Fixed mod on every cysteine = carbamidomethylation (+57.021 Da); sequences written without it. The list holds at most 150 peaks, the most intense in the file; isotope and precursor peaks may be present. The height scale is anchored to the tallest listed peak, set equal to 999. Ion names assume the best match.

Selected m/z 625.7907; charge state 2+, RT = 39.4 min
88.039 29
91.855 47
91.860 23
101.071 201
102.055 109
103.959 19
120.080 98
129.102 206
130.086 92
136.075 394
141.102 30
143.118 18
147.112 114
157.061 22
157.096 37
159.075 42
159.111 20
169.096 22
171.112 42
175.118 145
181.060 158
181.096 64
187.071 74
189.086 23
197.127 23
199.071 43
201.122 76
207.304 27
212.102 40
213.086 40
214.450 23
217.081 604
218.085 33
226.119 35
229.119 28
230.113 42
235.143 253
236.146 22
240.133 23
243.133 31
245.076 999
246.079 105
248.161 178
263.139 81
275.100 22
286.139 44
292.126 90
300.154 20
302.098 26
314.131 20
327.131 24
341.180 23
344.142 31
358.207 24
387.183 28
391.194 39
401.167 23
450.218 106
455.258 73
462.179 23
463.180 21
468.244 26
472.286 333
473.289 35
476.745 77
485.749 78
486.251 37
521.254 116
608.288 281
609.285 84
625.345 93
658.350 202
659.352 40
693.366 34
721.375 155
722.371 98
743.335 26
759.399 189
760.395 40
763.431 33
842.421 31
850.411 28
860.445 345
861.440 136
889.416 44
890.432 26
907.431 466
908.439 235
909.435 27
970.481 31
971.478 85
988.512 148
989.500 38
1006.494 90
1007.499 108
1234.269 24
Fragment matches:
| m/z | ion |
|---|---|
| 147.11 | y1 |
| 248.16 | y2 |
| 450.22 | y4 |
| 521.25 | y5 |
| 608.29 | y6 |
| 721.38 | y7 |
| 850.41 | y8 |
| 907.43 | y9 |
| 1006.49 | y10 |
| 245.08 | b2 |
| 344.14 | b3 |
| 401.17 | b4 |
| 129.10 | y1-H2O |
| 130.09 | y1-NH3 |
| 889.42 | y9-H2O |
| 88.04 | a1 |
| 217.08 | a2 |
| 157.10 | int(VG) |
| 159.08 | int(SA) |
| 187.07 | int(GE) |
| 201.12 | int(LS) |
| 229.12 | int(EV) |
| 243.13 | int(EL) |
| 286.14 | int(EVG) |
| 300.15 | int(GEL) |
| 387.18 | int(GELS) |
| 102.06 | E immonium |
| 218.09 | a2+i |
| 246.08 | b2+i |
| 609.29 | y6+i |
| 908.44 | y9+i |
| 909.44 | y9+2i |
| 1007.50 | y10+i |
Proposed peptide: DEVGELSASDTK, 0.99
PTMs: none
Monoisotopic mass: 1249.5674 Da
Mass error: -0.4 ppm
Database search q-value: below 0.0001

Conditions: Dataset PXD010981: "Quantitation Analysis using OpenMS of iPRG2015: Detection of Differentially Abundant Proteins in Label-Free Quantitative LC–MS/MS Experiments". Organism(s): Saccharomyces cerevisiae. Recorded for this sample: strain: S288c (ATCC 204508); material: tryptic digest of whole cells with spiked-in protein digests; spike-in mixture: sample 1. Proteins were cut into peptides with trypsin. MS instrument: Q Exactive | fragmentation: HCD.